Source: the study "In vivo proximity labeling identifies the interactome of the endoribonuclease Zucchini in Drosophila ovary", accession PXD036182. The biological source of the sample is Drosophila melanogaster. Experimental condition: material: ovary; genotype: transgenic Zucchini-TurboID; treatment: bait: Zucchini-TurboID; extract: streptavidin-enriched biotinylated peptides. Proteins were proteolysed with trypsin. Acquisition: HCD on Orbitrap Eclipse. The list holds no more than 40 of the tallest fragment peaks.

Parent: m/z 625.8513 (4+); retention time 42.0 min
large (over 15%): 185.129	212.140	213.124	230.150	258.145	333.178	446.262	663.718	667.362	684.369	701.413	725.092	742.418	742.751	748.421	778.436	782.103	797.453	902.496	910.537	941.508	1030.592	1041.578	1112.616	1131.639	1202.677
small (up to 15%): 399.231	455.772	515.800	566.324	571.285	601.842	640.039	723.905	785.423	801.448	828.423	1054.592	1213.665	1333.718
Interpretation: (+57.02)-VTPSRTEIIIMATKTQQVLGEK
Chance of being right: 0.40
Not ruled out: VTPSRTE(+57.02)IIIMATKTQQVLGEK, probability 0.05; anything else, probability 0.55
Localization is not certain.
What each peak is (best match): a2 at 230.150, b2 at 258.145, y3 at 333.178, y4 at 446.262, y9++ at 515.800, y10++ at 566.324, int. PSRTE at 571.285, y11++ at 601.842, y12++ at 667.362, int. PSRTEI at 684.369, y13++ at 723.905, b20+++ at 742.418, b20+++ iso1 at 742.751, y20+++ at 748.421, y21+++ at 782.103, y7 at 801.448, b7 at 828.423, y8 at 902.496, b8 at 941.508, y9 at 1030.592, b9 at 1054.592, y10 at 1131.639, y11 at 1202.677, y12 at 1333.718